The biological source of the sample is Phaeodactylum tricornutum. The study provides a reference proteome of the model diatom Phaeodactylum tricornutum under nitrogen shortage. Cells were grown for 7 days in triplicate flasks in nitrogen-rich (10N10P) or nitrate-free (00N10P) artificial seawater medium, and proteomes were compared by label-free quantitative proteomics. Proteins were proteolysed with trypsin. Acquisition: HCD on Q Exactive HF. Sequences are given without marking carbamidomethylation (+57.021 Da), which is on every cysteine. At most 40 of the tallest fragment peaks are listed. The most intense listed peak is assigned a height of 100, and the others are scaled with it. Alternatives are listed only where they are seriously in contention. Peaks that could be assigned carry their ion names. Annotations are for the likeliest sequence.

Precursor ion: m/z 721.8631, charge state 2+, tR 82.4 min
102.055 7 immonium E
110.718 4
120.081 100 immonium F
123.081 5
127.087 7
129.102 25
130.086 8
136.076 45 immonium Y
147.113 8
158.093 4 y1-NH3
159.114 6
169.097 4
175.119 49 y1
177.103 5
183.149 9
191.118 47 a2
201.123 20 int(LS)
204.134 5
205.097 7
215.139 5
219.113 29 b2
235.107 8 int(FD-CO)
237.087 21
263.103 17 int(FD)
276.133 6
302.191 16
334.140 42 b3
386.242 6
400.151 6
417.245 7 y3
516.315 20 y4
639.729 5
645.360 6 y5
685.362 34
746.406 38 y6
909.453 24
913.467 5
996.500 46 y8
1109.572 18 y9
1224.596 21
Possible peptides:
* AFDLSYTEVLER [99%]
Formula: C65H99N15O22 | Intensity explained: 68% | Cleavages seen: 8 of 11 | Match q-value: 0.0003